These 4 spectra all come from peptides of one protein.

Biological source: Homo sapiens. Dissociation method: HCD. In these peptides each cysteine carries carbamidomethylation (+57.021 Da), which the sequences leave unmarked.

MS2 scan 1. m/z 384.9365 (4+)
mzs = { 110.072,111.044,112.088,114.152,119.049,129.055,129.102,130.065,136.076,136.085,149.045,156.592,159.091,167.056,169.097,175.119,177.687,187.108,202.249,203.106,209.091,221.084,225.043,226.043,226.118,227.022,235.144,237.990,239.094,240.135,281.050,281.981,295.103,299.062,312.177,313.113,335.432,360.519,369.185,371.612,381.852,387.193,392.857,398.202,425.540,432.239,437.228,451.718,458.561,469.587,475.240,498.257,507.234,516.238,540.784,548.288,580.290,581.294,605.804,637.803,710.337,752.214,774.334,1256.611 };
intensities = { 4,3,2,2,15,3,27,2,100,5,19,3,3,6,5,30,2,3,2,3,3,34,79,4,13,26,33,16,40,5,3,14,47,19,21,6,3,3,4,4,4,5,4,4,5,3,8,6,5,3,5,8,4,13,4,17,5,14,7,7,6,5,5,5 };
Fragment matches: 175.119 -> y1 +R; 312.177 -> y2 +H; 156.592 -> y2^2; 498.257 -> y3 +W; 774.334 -> y5 +EM[+15.9949]; 451.718 -> y6^2 +K; 516.238 -> y7^2 +E; 580.290 -> y8^2 +K; 387.193 -> y8^3; 637.803 -> y9^2 +D; 425.540 -> y9^3; 458.561 -> y10^3 +V; 581.294 -> y4-64; 710.337 -> y5-64; 507.234 -> y7-18^2; 548.288 -> y8-64^2; 605.804 -> y9-64^2; 235.144 -> a2; 110.072 -> immonium H; 112.088 -> immonium R-17; 136.076 -> immonium Y; 159.091 -> immonium W
Candidates: {"YVDKEKEM[+15.9949]WHR": "99%"}

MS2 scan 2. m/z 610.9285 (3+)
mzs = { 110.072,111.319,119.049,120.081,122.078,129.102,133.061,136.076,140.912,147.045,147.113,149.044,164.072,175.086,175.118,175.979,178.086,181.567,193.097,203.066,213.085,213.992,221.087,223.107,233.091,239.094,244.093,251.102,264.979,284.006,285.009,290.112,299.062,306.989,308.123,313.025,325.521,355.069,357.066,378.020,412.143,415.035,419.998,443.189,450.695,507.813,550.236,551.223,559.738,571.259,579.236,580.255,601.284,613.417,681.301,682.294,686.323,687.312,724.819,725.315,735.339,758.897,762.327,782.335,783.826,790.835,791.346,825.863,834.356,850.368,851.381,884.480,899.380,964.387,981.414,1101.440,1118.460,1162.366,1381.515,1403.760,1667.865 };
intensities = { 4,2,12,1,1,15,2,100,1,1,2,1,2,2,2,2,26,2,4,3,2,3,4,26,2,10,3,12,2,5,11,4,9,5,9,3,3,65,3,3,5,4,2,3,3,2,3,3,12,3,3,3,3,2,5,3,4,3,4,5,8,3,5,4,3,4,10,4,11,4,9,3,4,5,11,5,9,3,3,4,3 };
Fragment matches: 133.061 -> y1 +N; 579.236 -> y5; 735.339 -> y6 +R; 1118.460 -> y9 +HMD; 559.738 -> y9^2; 762.327 -> y12^2 +YLE; 790.835 -> y13^2 +G; 834.356 -> y14^2 +S; 251.102 -> b2 +YS; 308.123 -> b3 +G; 850.368 -> b7; 981.414 -> b8 +M; 203.066 -> y2-17; 964.387 -> y8-17; 1101.440 -> y9-17; 551.223 -> y9-17^2; 782.335 -> y13-17^2; 233.091 -> b2-18; 290.112 -> b3-18; 223.107 -> a2; 110.072 -> immonium H; 120.081 -> immonium F; 136.076 -> immonium Y
Candidates: {"YSGYLEHMDRPFDSN": "99%"}

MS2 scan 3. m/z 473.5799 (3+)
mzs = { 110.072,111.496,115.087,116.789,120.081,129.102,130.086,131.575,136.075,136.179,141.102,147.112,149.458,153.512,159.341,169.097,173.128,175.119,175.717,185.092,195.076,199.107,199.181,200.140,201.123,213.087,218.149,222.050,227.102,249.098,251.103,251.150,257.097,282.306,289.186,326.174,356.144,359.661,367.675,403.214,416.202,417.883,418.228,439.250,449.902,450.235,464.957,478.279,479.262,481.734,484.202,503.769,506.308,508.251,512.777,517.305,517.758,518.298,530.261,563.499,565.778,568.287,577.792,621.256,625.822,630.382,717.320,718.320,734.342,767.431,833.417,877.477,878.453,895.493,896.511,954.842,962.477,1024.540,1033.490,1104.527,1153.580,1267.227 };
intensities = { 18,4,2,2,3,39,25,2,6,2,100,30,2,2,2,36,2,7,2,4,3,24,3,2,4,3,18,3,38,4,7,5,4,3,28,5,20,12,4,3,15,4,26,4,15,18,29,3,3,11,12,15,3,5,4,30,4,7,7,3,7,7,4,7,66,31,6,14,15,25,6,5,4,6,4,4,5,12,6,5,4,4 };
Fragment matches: 147.112 -> y1 +K; 218.149 -> y2 +A; 289.186 -> y3 +A; 418.228 -> y4 +E; 630.382 -> y6 +LV; 767.431 -> y7 +H; 895.493 -> y8 +Q; 1024.540 -> y9 +E; 512.777 -> y9^2; 1153.580 -> y10 +E; 625.822 -> y11^2 +P; 449.902 -> y12^3 +P; 169.097 -> b2 +AP; 565.778 -> b10^2; 129.102 -> y1-18; 130.086 -> y1-17; 200.140 -> y2-18; 201.123 -> y2-17; 877.477 -> y8-18; 439.250 -> y8-18^2; 503.769 -> y9-18^2; 568.287 -> y10-18^2; 141.102 -> a2; 199.107 -> PE-28 internal; 227.102 -> PE internal; 251.150 -> HL internal; 356.144 -> PEE internal; 478.279 -> QHLV internal; 479.262 -> HLVE internal; 484.202 -> PEEQ internal; 508.251 -> EQHL internal; 734.342 -> PEEQHL internal; 110.072 -> immonium H; 450.235 -> y12^3+i
Candidates: {"APPEEQHLVEAAK": "99%"}

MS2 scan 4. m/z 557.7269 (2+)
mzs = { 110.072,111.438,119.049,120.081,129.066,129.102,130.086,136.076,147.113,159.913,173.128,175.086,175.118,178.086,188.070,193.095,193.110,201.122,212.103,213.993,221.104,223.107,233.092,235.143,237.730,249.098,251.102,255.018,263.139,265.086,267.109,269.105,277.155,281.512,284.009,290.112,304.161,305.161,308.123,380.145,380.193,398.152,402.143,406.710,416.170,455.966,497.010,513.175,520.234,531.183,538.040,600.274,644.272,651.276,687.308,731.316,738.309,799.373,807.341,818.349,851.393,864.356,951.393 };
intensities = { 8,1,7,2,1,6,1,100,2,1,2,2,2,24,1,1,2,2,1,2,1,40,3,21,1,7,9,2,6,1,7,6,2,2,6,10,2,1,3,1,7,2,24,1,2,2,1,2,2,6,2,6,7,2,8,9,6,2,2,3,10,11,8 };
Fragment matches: 265.086 -> y2 +MD; 402.143 -> y3 +H; 531.183 -> y4 +E; 644.272 -> y5 +L; 807.341 -> y6 +Y; 864.356 -> y7 +G; 951.393 -> y8 +S; 251.102 -> b2 +YS; 308.123 -> b3 +G; 513.175 -> y4-18; 233.092 -> b2-18; 290.112 -> b3-18; 223.107 -> a2; 249.098 -> EH-18 internal; 267.109 -> EH internal; 269.105 -> HM internal; 277.155 -> YL internal; 380.193 -> LEH internal; 398.152 -> EHM internal; 110.072 -> immonium H; 136.076 -> immonium Y
Candidates: {"YSGYLEHMD": "99%"}

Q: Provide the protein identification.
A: Inactive peptidyl-prolyl cis-trans isomerase FKBP6 (FKBP6, O75344).

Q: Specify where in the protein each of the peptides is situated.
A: YSGYLEHMD (61-69), YSGYLEHMDRPFDSN (61-75), APPEEQHLVEAAK (206-218), YVDKEKEMWHR (303-313).

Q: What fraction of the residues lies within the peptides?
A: 39/327 residues (12%).